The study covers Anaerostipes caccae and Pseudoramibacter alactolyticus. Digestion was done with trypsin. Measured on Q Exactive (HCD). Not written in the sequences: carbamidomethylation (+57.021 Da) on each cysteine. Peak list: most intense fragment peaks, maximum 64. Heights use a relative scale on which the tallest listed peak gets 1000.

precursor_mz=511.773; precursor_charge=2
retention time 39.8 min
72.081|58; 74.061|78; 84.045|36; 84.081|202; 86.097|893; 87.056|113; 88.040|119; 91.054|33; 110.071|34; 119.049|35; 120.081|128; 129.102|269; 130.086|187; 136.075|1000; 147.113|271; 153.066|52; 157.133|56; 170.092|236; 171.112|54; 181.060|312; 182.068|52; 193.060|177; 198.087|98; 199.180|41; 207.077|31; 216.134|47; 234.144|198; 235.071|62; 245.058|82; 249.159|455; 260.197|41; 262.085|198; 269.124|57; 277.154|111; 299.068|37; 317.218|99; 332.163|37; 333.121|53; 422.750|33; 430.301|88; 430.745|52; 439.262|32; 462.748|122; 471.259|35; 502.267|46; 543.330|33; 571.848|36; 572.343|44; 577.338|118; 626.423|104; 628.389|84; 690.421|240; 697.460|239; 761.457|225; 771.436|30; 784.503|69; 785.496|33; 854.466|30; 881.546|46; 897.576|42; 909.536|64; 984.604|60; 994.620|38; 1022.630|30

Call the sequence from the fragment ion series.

A precursor at m/z 511.773 with charge 2+ means a neutral mass of 1021.531 Da.

y ladder from the C-terminus, baseline water + proton = 19.018:
y1 147.113: +128.095 = K
y2 260.197: +113.084 = L/I
y3 317.218: +57.021 = G
y4 430.301: +113.083 = L/I
y5 577.338: +147.037 = M(+15.99)
y6 690.421: +113.083 = L/I
y7 761.457: +71.036 = A
Delta (MH+ - last y): 261.08 = a mass that would fit C(+57.02) + T, or M(+15.99) + N

From the N-terminus, the b series, with one proton (1.007) as its origin:
b2 262.085: +261.078 = a mass that would fit C(+57.02) + T, or M(+15.99) + N
b3 333.121: +71.036 = A

Result: (261.078 Da)ALM[Oxidation]LGLK, incomplete where a mass is shown. L is written for L/I.

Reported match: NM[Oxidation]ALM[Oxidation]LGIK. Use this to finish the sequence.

261.078 Da is NM[Oxidation], whose residues add up to 261.078.
The whole peptide comes to 1021.530 Da, against 1021.531 measured.

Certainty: 0.99
Peak labels: y(1) at 147.113, y(2) at 260.197, y(3) at 317.218, y(4) at 430.301, y(5) at 577.338, y(6) at 690.421, y(7) at 761.457, b(2) at 262.085, b(3) at 333.121, y(1)-H2O at 129.102, y(1)-NH3 at 130.086, y(6)-CH4SO at 626.423, y(7)-CH4SO at 697.460, b(2)-CH4SO at 198.087, b(2)-NH3 at 245.058, b(3)-CH4SO at 269.124, a(1) at 87.056, internal-M[Oxidation]AL at 332.163, Imm-K-NH3 at 84.081, Imm-L/I at 86.097